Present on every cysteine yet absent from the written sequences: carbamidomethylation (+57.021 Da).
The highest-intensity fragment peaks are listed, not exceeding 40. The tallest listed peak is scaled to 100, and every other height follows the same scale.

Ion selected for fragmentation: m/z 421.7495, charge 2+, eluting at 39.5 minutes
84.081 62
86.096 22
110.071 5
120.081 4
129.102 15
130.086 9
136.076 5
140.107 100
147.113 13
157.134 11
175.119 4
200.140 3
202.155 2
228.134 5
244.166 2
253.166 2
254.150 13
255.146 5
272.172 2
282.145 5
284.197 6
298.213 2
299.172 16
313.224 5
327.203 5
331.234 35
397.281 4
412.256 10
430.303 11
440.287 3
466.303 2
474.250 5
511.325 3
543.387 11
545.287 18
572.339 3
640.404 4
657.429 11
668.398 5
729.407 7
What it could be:
#1 IK(prop)AAMPR, 0.75
Annotated peaks:
84.081 62 none
86.096 22 L/I immonium
110.071 5 none
120.081 4 none
129.102 15 none
130.086 9 none
136.076 5 none
140.107 100 none
147.113 13 none
157.134 11 none
175.119 4 y1
200.140 3 none
202.155 2 none
228.134 5 none
244.166 2 none
253.166 2 none
254.150 13 none
255.146 5 y2-NH3
272.172 2 y2
282.145 5 none
284.197 6 none
298.213 2 b2
299.172 16 none
313.224 5 none
327.203 5 none
331.234 35 none
397.281 4 none
412.256 10 none
430.303 11 none
440.287 3 b4
466.303 2 none
474.250 5 y4
511.325 3 none
543.387 11 none
545.287 18 y5
572.339 3 none
640.404 4 none
657.429 11 none
668.398 5 none
729.407 7 y6

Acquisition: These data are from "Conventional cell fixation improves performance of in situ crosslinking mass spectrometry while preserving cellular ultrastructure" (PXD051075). The study covers Escherichia coli and Homo sapiens. Recorded for this sample: strain: A549; material: cells; treatment: no fixation; dose: 1 mM labeling reagent; time: 30 min labeling; medium: Ham's F-12K with 10% FBS. enzyme=trypsin. Instrument and fragmentation method: Orbitrap Eclipse, HCD.